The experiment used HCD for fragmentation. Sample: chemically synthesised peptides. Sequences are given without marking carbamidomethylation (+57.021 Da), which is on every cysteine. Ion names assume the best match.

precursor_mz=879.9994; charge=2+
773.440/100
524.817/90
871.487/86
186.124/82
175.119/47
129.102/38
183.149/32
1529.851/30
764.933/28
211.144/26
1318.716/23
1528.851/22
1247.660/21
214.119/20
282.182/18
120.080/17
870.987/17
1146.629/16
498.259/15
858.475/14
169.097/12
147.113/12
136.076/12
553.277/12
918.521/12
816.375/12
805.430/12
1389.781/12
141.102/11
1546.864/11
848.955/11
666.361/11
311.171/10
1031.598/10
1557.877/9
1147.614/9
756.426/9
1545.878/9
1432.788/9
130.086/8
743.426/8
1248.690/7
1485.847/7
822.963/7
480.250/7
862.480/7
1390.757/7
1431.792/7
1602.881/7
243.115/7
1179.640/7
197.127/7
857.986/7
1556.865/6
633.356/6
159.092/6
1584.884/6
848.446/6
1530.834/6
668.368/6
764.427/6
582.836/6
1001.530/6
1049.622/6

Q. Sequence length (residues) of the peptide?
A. 15 amino acid residues.

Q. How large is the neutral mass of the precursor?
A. In daltons, 1757.984, from (m/z − 1.00728) × 2.

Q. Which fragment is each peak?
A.
m/z 773.440: y13^2
m/z 524.817: y8^2
m/z 871.487: parent-NH3^2
m/z 186.124: a2
m/z 175.119: y1
m/z 183.149: internal PL-CO
m/z 1529.851: y13-NH3 M+1
m/z 764.933: y13-NH3^2
m/z 211.144: internal PL
m/z 1318.716: y11-NH3
m/z 1528.851: y13-NH3
m/z 1247.660: y10-NH3
m/z 214.119: b2
m/z 282.182: internal PLA
m/z 870.987: parent-H2O^2
m/z 1146.629: y9-NH3
m/z 498.259: internal PLATD
m/z 136.076: Imm-Y
m/z 553.277: y4
m/z 918.521: y7-NH3
m/z 805.430: y6-NH3
m/z 666.361: y5
m/z 311.171: b3
m/z 1031.598: y8-NH3
m/z 1545.878: y13
m/z 1432.788: y12-NH3 M+1
m/z 822.963: y14^2
m/z 1431.792: y12-NH3
m/z 197.127: internal VP
m/z 1584.884: b14
m/z 668.368: y11^2
m/z 764.427: y13-H2O^2

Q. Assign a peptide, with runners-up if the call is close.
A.
1) NVPLATDLIRISQYR (near certain, 99%)